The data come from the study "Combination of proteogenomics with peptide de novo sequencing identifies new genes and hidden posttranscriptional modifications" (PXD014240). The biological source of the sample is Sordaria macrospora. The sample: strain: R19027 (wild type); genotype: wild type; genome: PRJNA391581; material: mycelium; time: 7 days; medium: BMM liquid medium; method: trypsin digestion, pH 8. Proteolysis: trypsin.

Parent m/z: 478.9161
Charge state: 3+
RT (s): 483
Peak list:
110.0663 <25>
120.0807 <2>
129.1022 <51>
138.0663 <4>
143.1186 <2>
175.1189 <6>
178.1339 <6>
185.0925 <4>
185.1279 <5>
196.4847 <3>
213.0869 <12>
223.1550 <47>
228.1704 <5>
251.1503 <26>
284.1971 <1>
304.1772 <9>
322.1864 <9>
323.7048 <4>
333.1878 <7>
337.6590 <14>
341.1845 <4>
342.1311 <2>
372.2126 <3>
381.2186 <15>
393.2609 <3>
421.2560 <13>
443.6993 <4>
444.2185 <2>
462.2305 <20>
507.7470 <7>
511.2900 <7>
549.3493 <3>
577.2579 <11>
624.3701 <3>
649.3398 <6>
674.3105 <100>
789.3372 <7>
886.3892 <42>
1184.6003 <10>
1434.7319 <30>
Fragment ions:
mz,ion
175.12,y1
333.19,y3
462.23,y4
577.26,y5
674.31,y6
337.66,y6++
789.34,y7
886.39,y8
443.70,y8++
507.75,y9++
1184.60,y11
649.34,y12++
251.15,b2
322.19,b3
421.26,b4
549.35,b5
323.70,b6++
381.22,b7++
444.22,y4-H2O
304.18,b3-H2O
372.21,b7-H2O++
223.16,a2
393.26,a4
1434.73,precursor
185.09,int(PD-CO)
185.13,int(IA)
213.09,int(PD)
228.17,int(VK)
284.20,int(IAV)
341.18,int(KPD)
342.13,int(PDE)
Proposed peptide: HIAVKPDPDESAR [near certain, 99%]
Elemental formula: C61H99N19O21
Calculated monoisotopic mass: 1433.7263 Da
Precursor error: +0.1 ppm
Share of listed intensity explained: 81%
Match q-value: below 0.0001
Protein: Defects in morphology protein 1 (SMACR_01157, A0A8S8ZBA0)
Location: 118-130
Neutral mass: 1433.726 Da
Residues the ladder does not order: S11-A12